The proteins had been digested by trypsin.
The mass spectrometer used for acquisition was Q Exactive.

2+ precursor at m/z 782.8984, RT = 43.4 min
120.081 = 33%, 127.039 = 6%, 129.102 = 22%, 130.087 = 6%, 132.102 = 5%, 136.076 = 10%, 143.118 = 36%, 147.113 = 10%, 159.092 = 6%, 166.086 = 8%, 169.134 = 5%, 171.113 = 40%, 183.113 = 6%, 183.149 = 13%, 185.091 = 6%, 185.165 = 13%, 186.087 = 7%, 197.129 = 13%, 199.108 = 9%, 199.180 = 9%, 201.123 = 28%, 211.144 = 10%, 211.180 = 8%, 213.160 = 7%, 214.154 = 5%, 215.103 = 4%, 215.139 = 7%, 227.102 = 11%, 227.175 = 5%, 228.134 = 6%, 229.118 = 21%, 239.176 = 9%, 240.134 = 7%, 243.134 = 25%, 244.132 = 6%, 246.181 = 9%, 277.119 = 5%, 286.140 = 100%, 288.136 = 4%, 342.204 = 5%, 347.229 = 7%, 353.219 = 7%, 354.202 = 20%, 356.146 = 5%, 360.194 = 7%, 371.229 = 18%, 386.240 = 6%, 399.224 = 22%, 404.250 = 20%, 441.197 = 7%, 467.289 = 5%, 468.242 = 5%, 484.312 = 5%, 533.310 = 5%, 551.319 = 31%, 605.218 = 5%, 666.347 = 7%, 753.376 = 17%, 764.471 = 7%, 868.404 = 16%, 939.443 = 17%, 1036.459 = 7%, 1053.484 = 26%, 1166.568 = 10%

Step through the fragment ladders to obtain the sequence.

At charge 2+, a precursor m/z of 782.8984 gives a neutral mass of 1563.782 Da.

y series (read from the C-terminus; start 19.018, water plus a proton):
y1 147.113: +128.095 = K
y2 246.181: +99.068 = V
y3 347.229: +101.048 = T
y4 404.250: +57.021 = G
y5 551.319: +147.069 = F
y6 666.347: +115.028 = D
y7 753.376: +87.029 = S
y8 868.404: +115.028 = D
y9 939.443: +71.039 = A
y10 1053.484: +114.041 = N
y11 1166.568: +113.084 = L/I
Remainder from the last y ion to MH+: 398.22 = a stretch of undetermined residues

b ladder from the N-terminus, baseline proton = 1.007:
b2 171.113: +170.106 = a gap that fits A + V, or G + L/I (order open)
b3 286.140: +115.027 = D
b4 399.224: +113.084 = L/I

Partial sequence: (170.106 Da)DLLNADSDFGTVK. L stands for leucine or isoleucine, which have the same mass.

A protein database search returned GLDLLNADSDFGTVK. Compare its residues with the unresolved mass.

The gap of 170.106 is GL, calculated 170.106.
Its calculated mass is 1563.778 Da, and the precursor gives 1563.782.

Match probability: 0.99
Matched peaks:
120.081 immonium F
129.102 y1-H2O+
130.087 y1-NH3+
143.118 a2+
147.113 y1+
171.113 b2+
183.113 TV-H2O internal
186.087 NA internal
199.180 LL-CO internal
201.123 TV internal
227.175 LL internal
228.134 LN internal
229.118 LD internal
246.181 y2+
286.140 b3+
342.204 LDL internal
347.229 y3+
371.229 a4+
386.240 y4-H2O+
399.224 b4+
404.250 y4+
533.310 y5-H2O+
551.319 y5+
666.347 y6+
753.376 y7+
868.404 y8+
939.443 y9+
1036.459 y10-NH3+
1053.484 y10+
1166.568 y11+